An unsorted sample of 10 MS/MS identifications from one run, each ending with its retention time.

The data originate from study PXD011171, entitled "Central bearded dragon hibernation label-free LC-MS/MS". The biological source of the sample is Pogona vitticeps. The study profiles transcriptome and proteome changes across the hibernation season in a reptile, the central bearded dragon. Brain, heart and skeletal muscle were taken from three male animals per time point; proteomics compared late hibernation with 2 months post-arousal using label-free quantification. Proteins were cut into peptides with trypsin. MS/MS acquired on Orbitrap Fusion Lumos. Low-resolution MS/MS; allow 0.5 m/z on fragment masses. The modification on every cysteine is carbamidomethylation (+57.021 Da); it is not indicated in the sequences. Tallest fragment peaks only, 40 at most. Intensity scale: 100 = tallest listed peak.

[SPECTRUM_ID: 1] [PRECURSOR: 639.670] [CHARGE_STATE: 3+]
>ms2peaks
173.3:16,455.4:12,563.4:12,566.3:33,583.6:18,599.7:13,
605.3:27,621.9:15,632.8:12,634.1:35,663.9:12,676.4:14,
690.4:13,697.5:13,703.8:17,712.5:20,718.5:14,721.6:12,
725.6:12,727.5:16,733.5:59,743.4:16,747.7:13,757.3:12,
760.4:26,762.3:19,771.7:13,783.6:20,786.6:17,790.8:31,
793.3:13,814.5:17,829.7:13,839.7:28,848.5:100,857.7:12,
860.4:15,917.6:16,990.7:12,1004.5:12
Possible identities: {"ARQVKESNSALGIDCLR": "99%"}
Assigned peaks:
455.4: b4
563.4: y4
583.6: b5
634.1: p-H2O^3+
676.4: y5
712.5: b6
733.5: y6
917.6: y8
1004.5: y9
Recorded at 44.1 min

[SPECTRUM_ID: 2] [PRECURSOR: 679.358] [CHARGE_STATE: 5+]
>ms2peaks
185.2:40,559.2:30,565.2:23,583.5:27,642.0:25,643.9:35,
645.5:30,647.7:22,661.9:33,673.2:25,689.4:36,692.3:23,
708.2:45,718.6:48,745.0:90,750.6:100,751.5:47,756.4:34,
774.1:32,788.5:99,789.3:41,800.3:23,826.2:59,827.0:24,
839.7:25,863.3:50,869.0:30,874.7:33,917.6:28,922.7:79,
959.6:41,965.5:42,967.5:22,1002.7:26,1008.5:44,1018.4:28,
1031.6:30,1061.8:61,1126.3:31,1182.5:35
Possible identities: {"VLSAEECQLIQSTWAKLGPHLDKVGGEALSR": "99%"}
Assigned peaks:
185.2: a2
583.5: y17^3+
645.5: y18^3+
673.2: y19-H2O^3+
689.4: y7
708.2: y20^3+
718.6: y14^2+
750.6: b20^3+
788.5: y8
789.3: b7
826.2: y23^3+
869.0: y24^3+
874.7: y17^2+
917.6: b8
965.5: y26^3+
967.5: y18^2+
1008.5: y27^3+ or b18^2+
1018.4: y19^2+
1031.6: y10
1061.8: y20^2+
1182.5: y22^2+
Recorded at 64.5 min

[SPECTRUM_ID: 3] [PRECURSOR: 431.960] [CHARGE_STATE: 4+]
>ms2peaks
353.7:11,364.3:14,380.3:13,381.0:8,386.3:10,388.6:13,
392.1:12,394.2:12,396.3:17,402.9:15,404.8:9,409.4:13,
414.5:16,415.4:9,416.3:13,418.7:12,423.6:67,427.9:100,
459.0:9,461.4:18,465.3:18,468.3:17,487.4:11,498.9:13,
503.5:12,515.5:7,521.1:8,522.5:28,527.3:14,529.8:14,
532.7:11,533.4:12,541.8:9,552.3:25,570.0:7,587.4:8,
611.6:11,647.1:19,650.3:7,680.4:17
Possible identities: {"CGSKAYHLQKSTCGK": "99%"}
Assigned peaks:
364.3: y3
402.9: b7^2+
404.8: y7^2+
427.9: p-H2O^4+
461.4: y8^2+
465.3: y4
529.8: y9^2+
552.3: y5
587.4: b10^2+
611.6: y10^2+
647.1: y11^2+
650.3: b6-NH3
680.4: y6
Recorded at 30.6 min

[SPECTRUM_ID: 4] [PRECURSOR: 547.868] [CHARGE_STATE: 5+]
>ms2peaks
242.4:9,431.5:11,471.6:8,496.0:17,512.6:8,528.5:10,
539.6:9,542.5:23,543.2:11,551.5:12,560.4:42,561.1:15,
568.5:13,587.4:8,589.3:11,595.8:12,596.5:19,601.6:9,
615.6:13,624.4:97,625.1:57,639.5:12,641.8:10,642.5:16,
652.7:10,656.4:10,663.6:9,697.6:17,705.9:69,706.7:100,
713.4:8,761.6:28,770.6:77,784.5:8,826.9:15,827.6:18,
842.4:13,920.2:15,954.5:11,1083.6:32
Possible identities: {"LKPSAAAEEGEIEYGAEEGESRREK": "99%"}
Assigned peaks:
242.4: b2
431.5: y7^2+
496.0: y8^2+
542.5: b11^2+
560.4: y9^2+
568.5: b6
595.8: y10^2+
624.4: y11^2+
639.5: b7
663.6: b13^2+
705.9: y12^2+
761.6: y13-H2O^2+
770.6: y13^2+
826.9: y14^2+
920.2: y16^2+
954.5: b10
1083.6: b11
Recorded at 44.3 min

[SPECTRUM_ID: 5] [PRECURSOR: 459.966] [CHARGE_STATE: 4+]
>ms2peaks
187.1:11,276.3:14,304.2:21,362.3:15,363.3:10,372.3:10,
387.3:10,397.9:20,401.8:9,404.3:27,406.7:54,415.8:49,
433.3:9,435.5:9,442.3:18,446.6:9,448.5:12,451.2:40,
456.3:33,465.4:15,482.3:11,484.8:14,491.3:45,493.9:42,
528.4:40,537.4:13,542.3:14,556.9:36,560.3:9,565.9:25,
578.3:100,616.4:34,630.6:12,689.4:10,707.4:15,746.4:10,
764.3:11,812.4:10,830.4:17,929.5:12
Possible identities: {"SRTHSSSSVGSGESSQTR": "99%"}
Assigned peaks:
276.3: y2
372.3: b7^2+
387.3: y3-NH3
404.3: y3
415.8: b8^2+
465.4: b9^2+
482.3: b4
484.8: b10-H2O^2+
491.3: y4
493.9: b10^2+
528.4: b11-H2O^2+
537.4: b11^2+
556.9: b12-H2O^2+
560.3: y5-H2O
565.9: b12^2+
578.3: y5
630.6: b13^2+
689.4: y6-H2O
707.4: y6
746.4: y7-H2O
764.3: y7
812.4: b8-H2O
830.4: b8
929.5: b9
Recorded at 26.2 min

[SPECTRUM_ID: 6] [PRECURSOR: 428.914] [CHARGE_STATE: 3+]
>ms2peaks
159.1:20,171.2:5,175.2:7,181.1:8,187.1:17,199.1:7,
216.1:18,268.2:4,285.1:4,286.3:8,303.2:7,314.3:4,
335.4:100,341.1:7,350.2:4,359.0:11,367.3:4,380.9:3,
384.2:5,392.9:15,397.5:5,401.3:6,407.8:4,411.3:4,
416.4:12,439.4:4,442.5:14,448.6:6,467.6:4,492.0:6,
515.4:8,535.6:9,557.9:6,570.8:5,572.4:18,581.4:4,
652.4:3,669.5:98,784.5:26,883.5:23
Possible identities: {"SQSVVDPGVLKR": "99%"}
Assigned peaks:
175.2: y1
199.1: b2-NH3
216.1: b2
285.1: b3-H2O
335.4: y6^2+
392.9: y7^2+
416.4: y3
442.5: y8^2+
515.4: y4
535.6: y10^2+
572.4: y5
652.4: y6-NH3
669.5: y6
784.5: y7
883.5: y8
Recorded at 42.0 min

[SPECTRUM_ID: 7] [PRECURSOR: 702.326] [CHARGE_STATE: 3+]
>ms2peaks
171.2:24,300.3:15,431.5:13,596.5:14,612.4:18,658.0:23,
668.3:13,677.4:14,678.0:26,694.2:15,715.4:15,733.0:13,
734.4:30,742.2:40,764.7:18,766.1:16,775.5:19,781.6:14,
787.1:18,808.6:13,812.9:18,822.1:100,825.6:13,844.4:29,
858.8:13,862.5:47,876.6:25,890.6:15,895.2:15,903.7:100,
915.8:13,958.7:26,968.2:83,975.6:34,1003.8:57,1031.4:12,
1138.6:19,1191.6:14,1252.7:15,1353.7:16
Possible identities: {"VAEYCETNYIQSTDKQR": "99%"}
Assigned peaks:
171.2: b2
300.3: b3
431.5: y3
677.4: y11^2+ or b11-H2O^2+
733.0: y12-H2O^2+
734.4: y6
742.2: y12^2+
812.9: y13-H2O^2+
822.1: y13^2+
844.4: y7-H2O
862.5: y7
903.7: y14^2+
968.2: y15^2+
975.6: y8
1003.8: y16^2+
1138.6: y9
1252.7: y10
1353.7: y11
Recorded at 42.8 min

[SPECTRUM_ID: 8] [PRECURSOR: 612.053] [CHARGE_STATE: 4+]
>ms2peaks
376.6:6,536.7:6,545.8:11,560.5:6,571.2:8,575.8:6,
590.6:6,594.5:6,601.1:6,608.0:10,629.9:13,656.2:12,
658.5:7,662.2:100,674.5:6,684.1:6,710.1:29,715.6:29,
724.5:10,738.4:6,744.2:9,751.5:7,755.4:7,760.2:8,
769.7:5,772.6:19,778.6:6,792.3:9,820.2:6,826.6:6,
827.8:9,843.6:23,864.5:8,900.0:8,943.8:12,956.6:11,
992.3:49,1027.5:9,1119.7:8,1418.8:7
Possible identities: {"AGSSCPSGSHVADIYLANINKQR": "99%"}
Assigned peaks:
560.5: y9^2+
658.5: y5
674.5: y11^2+
710.1: y12^2+
744.2: y20^3+
755.4: y6-NH3
772.6: y6
792.3: y22^3+
826.6: y7-NH3
827.8: y14^2+
843.6: y7
900.0: y16^2+
943.8: y17^2+
956.6: y8
992.3: y18^2+
1027.5: b11
1119.7: y9
1418.8: y12
Recorded at 50.4 min

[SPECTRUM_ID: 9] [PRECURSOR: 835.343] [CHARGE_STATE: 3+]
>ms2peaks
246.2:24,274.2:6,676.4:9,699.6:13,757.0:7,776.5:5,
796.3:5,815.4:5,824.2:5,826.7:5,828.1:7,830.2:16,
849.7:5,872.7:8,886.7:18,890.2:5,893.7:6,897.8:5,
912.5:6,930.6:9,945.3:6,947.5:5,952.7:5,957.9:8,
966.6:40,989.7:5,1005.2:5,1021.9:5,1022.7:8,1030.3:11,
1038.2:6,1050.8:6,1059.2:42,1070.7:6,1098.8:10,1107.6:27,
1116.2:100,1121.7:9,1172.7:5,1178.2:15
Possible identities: {"CINGQCVCDEGYTGVDCGQRR": "99%"}
Assigned peaks:
246.2: a2
274.2: b2
676.4: y5
699.6: y12^2+
757.0: y13^2+
815.4: b7-NH3
886.7: y15^2+
890.2: y7
930.6: y8-NH3
947.5: y8
957.9: y16-NH3^2+ or y16-H2O^2+
966.6: y16^2+
1030.3: y17^2+
1059.2: y18^2+
1116.2: y19^2+
1172.7: y20^2+
Recorded at 41.7 min

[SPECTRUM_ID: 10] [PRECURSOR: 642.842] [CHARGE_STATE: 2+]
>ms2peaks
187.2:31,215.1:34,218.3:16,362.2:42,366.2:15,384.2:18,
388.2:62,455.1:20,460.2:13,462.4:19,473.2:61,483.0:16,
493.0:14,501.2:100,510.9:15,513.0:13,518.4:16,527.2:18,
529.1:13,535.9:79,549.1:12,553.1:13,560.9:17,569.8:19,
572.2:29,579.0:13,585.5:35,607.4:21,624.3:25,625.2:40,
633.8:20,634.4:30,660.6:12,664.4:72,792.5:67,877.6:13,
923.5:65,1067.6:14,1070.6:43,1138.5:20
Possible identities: {"DVFMKGFNKAK": "99%"}
Assigned peaks:
187.2: a2
215.1: b2
218.3: y2
362.2: b3
460.2: y4
462.4: y8^2+
535.9: y9^2+
569.8: b10^2+
585.5: y10^2+
607.4: y5
633.8: p-H2O^2+
664.4: y6
792.5: y7
923.5: y8
1067.6: b9
1070.6: y9
1138.5: b10
Recorded at 58.6 min